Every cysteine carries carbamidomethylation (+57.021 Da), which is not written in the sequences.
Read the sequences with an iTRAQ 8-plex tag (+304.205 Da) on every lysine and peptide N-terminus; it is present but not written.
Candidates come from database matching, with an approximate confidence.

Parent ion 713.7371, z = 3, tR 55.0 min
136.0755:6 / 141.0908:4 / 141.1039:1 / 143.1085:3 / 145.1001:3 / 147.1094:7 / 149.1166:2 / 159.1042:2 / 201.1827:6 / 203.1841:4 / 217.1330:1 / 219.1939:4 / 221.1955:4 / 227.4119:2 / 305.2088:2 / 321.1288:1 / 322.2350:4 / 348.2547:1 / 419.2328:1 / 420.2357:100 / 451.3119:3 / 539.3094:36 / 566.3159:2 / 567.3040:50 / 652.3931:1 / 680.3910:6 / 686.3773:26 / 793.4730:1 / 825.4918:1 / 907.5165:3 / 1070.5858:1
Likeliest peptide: DFLLNYPFSTSVK, 99%
Mods: only the fixed ones
Formula: C87[13C]14H155N21[15N]2O27
Bonds covered: 8 of 12
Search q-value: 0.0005
Measured neutral mass: 2138.189 Da
Order not shown by the fragments: P7-F8, S9-V12
Interpreted peaks:
136.0755:6 [immonium Y] / 141.0908:4 [n/a] / 141.1039:1 [n/a] / 143.1085:3 [n/a] / 145.1001:3 [n/a] / 147.1094:7 [n/a] / 149.1166:2 [n/a] / 159.1042:2 [n/a] / 201.1827:6 [n/a] / 203.1841:4 [n/a] / 217.1330:1 [n/a] / 219.1939:4 [n/a] / 221.1955:4 [n/a] / 227.4119:2 [n/a] / 305.2088:2 [cleaved tag] / 321.1288:1 [n/a] / 322.2350:4 [n/a] / 348.2547:1 [n/a] / 419.2328:1 [n/a] / 420.2357:100 [b1] / 451.3119:3 [y1] / 539.3094:36 [a2] / 566.3159:2 [n/a] / 567.3040:50 [b2] / 652.3931:1 [a3] / 680.3910:6 [b3] / 686.3773:26 [n/a] / 793.4730:1 [b4] / 825.4918:1 [y5] / 907.5165:3 [b5] / 1070.5858:1 [b6]

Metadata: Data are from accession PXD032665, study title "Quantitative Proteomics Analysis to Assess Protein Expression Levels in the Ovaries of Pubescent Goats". The specimen is from Capra hircus. Conditions of this sample: strain: Anhui white goat; material: ovary; itraq mix: prepubertal and pubertal ovaries. The proteins had been digested by trypsin. Mass spectrometer: Q Exactive HF.